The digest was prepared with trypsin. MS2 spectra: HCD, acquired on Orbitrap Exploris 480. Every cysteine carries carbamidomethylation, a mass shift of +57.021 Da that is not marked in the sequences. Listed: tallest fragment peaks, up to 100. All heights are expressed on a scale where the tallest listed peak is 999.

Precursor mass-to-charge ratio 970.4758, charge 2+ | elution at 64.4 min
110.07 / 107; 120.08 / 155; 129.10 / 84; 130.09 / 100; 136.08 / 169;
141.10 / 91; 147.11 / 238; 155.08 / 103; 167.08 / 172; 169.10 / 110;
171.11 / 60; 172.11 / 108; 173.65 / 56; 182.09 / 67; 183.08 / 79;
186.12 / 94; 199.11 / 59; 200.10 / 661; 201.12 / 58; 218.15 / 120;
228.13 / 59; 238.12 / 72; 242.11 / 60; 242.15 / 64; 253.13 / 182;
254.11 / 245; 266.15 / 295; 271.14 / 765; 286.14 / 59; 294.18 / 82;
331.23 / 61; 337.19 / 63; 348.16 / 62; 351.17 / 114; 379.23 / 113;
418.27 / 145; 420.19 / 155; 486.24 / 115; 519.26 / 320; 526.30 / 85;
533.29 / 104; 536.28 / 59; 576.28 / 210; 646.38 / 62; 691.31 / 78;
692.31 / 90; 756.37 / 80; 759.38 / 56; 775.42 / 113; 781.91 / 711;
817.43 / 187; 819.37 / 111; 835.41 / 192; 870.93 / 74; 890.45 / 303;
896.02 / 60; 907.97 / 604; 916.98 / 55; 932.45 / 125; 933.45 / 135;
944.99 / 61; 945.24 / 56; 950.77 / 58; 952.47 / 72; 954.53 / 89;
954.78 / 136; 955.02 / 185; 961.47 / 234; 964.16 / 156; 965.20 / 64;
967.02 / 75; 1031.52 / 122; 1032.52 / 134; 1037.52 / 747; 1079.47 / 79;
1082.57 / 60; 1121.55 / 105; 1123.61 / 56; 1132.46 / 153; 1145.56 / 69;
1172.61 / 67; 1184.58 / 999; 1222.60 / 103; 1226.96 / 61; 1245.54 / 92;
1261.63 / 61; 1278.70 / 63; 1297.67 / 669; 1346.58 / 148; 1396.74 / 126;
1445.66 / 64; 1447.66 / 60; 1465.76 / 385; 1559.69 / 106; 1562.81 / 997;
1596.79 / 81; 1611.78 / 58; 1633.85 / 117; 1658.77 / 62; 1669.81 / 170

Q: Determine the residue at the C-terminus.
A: Lysine, symbol K.

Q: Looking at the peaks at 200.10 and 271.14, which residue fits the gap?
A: The match is alanine (A): gap 71.04, residue mass 71.04.

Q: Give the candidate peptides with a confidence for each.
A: {"QAAP(+15.99)CVLFFDELDSIAK": 0.90}

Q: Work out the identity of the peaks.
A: 120.08 [immonium F] | 129.10 [y1-H2O+] | 130.09 [y1-NH3+] | 147.11 [y1+] | 172.11 [a2+] | 182.09 [b2-H2O+] | 183.08 [b2-NH3+] | 200.10 [b2+] | 201.12 [y2-NH3+] | 218.15 [y2+] | 253.13 [b3-H2O+] | 254.11 [b3-NH3+] | 271.14 [b3+] | 331.23 [y3+] | 418.27 [y4+] | 486.24 [internal P(+15.99)CVL] | 519.26 [y9++] | 533.29 [y5+] | 646.38 [y6+] | 756.37 [b7+] | 775.42 [y7+] | 835.41 [y14++] | 870.93 [y15++] | 890.45 [y8+] | 961.47 [prec-H2O++] | 1037.52 [y9+] | 1184.58 [y10+] | 1297.67 [y11+] | 1396.74 [y12+] | 1669.81 [y14+]